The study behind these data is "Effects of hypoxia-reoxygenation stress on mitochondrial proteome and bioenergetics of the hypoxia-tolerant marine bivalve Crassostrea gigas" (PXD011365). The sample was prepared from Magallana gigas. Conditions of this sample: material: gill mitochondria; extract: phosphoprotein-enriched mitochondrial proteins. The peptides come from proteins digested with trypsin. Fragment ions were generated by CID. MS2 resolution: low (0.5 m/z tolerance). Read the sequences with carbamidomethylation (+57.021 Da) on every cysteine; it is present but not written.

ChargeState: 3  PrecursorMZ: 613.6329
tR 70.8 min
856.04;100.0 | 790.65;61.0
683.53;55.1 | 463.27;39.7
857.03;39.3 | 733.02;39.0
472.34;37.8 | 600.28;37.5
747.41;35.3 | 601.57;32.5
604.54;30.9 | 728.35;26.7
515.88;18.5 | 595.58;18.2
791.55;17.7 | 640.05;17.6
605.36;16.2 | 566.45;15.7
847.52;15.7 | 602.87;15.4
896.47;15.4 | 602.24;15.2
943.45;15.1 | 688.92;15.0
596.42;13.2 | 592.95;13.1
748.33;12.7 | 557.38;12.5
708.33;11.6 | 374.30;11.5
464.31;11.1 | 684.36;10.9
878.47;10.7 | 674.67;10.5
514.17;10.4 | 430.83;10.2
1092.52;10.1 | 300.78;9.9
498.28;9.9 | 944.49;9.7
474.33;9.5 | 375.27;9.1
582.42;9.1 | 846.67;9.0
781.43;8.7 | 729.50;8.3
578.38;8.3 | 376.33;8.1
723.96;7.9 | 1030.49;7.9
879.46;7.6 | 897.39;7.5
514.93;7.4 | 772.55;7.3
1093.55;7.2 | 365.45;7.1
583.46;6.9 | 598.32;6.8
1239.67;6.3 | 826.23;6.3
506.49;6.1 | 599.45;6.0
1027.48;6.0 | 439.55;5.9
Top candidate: KMDVSFTSPVFHSSNR, probability 0.99
Chemical formula: C80H123N23O25S | Mass error: -0.7 ppm | Bonds covered: 11 of 15 | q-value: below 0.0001 | Precursor neutral mass: 1837.877 Da
Identified fragments: 856.04 y15(2+), 790.65 y14(2+), 683.53 y12(2+), 463.27 y4, 733.02 y13(2+), 472.34 y8(2+), 600.28 y5, 747.41 y6, 515.88 y9(2+), 640.05 y11(2+), 566.45 y10(2+), 896.47 b8, 943.45 y8, 688.92 b12(2+), 748.33 y6 iso1, 557.38 y10-H2O(2+), 708.33 b6, 374.30 y6(2+), 464.31 y4 iso1, 878.47 b8-H2O, 1092.52 b10, 300.78 y5(2+), 944.49 y8 iso1, 474.33 b4, 781.43 a7 or y14-H2O(2+), 1030.49 y9, 897.39 b8 iso1, 1093.55 b10 iso1, 1239.67 b11